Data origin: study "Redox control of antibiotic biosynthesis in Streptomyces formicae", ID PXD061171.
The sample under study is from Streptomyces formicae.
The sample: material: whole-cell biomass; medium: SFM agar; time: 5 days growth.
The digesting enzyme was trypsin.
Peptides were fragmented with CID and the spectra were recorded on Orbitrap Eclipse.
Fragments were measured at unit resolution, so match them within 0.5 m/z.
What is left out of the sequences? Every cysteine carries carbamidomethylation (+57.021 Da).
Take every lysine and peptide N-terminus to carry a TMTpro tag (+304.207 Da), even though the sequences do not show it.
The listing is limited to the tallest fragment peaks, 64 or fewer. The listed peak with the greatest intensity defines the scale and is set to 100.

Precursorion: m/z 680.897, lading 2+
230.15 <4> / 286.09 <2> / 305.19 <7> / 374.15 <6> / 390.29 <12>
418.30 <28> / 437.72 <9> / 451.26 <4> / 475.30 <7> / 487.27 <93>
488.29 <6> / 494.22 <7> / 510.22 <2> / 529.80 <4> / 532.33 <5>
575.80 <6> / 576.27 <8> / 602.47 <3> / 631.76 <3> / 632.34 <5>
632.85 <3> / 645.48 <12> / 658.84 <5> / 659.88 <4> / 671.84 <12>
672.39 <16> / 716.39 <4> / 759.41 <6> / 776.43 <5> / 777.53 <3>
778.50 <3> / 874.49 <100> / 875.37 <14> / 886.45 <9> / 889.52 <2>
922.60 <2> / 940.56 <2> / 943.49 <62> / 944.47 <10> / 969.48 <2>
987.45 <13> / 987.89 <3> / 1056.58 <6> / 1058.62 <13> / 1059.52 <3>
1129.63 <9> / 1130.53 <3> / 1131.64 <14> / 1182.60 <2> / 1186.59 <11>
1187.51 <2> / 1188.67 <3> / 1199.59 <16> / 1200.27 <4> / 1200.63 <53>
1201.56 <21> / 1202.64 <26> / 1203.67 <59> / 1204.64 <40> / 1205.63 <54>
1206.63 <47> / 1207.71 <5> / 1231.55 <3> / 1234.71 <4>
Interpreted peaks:
374.15: y4
487.27: y5
716.39: y7
886.45: y9
943.49: y10
418.30: b1
475.30: b2
532.33: b3
645.48: b4
759.41: b5
874.49: b6
987.45: b7
1058.62: b8
1129.63: b9
1186.59: b10
286.09: y3-NH3
969.48: b7-H2O
390.29: a1
671.84: parent-H2O(2+)
488.29: y5+i
875.37: b6+i
944.47: y10+i
1059.52: b8+i
1130.53: b9+i
1187.51: b10+i
Top hit: LGGLNDIAAGR
Conf.: 99%
Modified residues: only the fixed ones
Formula: C52[13C]7H102N16[15N]2O18
Monoisotopic mass: 1359.7795 Da
Intensity explained: 49%
Backbone bonds with an ion: 10 of 10
Protein's organism: Streptomyces formicae